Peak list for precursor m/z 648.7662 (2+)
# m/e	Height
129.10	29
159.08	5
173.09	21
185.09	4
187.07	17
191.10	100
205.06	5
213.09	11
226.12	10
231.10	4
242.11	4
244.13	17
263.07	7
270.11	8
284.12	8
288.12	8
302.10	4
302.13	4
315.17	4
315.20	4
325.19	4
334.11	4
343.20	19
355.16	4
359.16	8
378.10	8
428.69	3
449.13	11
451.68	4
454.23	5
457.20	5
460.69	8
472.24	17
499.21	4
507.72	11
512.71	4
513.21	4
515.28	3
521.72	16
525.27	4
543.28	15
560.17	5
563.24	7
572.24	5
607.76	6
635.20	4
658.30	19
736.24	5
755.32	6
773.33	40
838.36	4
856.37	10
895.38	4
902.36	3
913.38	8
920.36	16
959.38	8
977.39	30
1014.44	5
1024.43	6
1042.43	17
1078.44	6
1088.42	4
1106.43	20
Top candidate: KDVEADDM(ox)GETA
Assignment confidence: confident
Modifications: oxidation on M8
Elemental formula: C50H81N13O25S
Precursor error: -0.7 ppm
Share of listed intensity explained: 78%
Specificity: one end was not made by the enzyme
Stretches of unproven order: K1-D2, T11-A12
Peak identities: internal AD-CO = 159.08, y2-H2O = 173.09, internal AD = 187.07, y2 = 191.10, internal M(ox)G = 205.06, internal ET-H2O = 213.09, b2-H2O = 226.12, internal ET = 231.10, b2 = 244.13, internal DM(ox) = 263.07, internal GET-H2O = 270.11, internal GET = 288.12, internal ADD = 302.10, y3-H2O = 302.13, a3 = 315.20, b3-H2O = 325.19, internal M(ox)GE = 334.11, b3 = 343.20, y4-H2O = 359.16, internal DDM(ox) = 378.10, internal ADDM(ox) = 449.13, b8-H2O^2 = 451.68, b4-H2O = 454.23, b8^2 = 460.69, b4 = 472.24, a5 = 515.28, b5-H2O = 525.27, b5 = 543.28, b6 = 658.30, y7-H2O = 736.24, b7-H2O = 755.32, b7 = 773.33, b8-CH4SO = 856.37, b8-H2O = 902.36, b9-CH4SO = 913.38, b8 = 920.36, b9-H2O = 959.38, b9 = 977.39, b10-CH4SO = 1042.43, a10 = 1078.44, b10-H2O = 1088.42, b10 = 1106.43

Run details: The sample analysed here came from Marchantia polymorpha. The digesting enzyme was trypsin. The instrument in this experiment was Orbitrap Exploris 480; ions were fragmented by HCD.